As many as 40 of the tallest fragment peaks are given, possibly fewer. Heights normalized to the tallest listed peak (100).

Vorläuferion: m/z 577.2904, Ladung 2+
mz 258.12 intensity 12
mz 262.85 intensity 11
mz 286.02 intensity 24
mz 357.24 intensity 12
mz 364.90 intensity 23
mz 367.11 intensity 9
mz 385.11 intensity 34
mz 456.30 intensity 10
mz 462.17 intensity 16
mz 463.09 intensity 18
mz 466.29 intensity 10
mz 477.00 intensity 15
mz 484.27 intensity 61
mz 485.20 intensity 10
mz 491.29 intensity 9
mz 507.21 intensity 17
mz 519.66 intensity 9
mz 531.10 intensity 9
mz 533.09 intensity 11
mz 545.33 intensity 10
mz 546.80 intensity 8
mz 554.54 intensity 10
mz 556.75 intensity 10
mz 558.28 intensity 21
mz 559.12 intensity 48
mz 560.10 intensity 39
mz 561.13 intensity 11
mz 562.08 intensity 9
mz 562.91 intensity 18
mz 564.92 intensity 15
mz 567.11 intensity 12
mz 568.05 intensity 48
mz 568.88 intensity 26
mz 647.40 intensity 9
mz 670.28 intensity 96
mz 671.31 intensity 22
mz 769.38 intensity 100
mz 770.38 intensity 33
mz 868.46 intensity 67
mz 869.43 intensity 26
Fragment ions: 507.21 [y5] | 670.28 [y6] | 769.38 [y7] | 868.46 [y8] | 491.29 [y9(2+)] | 286.02 [b3] | 385.11 [b4] | 484.27 [b5] | 647.40 [b6] | 367.11 [b4-18] | 466.29 [b5-18] | 258.12 [a3] | 357.24 [a4] | 456.30 [a5] | 568.05 [precursor-18(2+)] | 485.20 [b5 isotope] | 671.31 [y6 isotope] | 770.38 [y7 isotope] | 869.43 [y8 isotope]
Call: N(+0.98)GIVVYTDGSK, probability 98%
Elemental formula: C50H80N12O19
Precursor mass error: -0.0 ppm
Order taken from the database: N1-G2, T7-K11

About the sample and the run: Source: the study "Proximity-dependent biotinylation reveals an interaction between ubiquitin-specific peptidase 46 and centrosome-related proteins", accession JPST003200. In terms of species, the sample is from Mus musculus. Experimental condition: strain: Neuro2a; material: cells; treatment: biotin; extract: streptavidin pull-down, SDS-PAGE gel slice, in-gel trypsin digest; method: nanoLC C18, LTQ-Orbitrap Velos Pro, data-dependent CID. Proteolysis: trypsin. Fragment tolerance: 0.5 m/z.